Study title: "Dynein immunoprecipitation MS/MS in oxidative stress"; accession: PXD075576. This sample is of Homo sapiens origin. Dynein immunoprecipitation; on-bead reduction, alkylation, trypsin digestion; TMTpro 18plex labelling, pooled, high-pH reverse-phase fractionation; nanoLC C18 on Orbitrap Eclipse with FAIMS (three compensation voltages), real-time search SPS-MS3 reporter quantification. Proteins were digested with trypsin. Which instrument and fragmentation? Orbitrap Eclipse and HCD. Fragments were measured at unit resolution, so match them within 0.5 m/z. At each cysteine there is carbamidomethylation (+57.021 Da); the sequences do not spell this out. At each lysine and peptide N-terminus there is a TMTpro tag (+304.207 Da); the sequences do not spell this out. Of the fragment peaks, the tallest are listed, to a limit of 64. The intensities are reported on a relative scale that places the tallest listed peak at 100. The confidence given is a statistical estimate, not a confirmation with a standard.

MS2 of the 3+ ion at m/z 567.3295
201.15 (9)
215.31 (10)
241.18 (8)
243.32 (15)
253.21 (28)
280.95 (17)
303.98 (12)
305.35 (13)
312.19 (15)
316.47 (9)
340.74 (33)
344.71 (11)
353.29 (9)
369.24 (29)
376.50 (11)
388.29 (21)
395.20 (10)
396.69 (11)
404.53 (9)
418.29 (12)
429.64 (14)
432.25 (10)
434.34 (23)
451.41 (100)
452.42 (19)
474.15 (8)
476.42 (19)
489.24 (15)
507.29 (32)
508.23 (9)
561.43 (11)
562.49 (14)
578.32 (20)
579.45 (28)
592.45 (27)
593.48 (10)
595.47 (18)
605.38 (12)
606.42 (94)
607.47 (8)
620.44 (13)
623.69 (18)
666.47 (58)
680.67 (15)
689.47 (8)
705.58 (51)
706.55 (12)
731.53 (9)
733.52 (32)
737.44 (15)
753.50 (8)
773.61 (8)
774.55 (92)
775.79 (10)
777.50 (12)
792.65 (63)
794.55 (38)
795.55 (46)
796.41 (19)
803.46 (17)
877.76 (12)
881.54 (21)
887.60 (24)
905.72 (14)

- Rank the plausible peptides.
  DSVVSLESQK
Assignment confidence: very high
Also possible: -

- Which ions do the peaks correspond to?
  434.34	y1-NH3
451.41	y1
452.42	y1 isotope
507.29	b2
508.23	b2 isotope
579.45	y2
606.42	b3
607.47	b3 isotope
666.47	y3
705.58	b4
706.55	b4 isotope
774.55	b5-H2O
777.50	y4-H2O
792.65	b5
795.55	y4
796.41	y4 isotope
887.60	b6-H2O

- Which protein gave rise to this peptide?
  Serum response factor-binding protein 1 (SRFBP1, Q8NEF9), residues 211 to 220.

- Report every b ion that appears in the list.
  b2, b3, b4 and b5.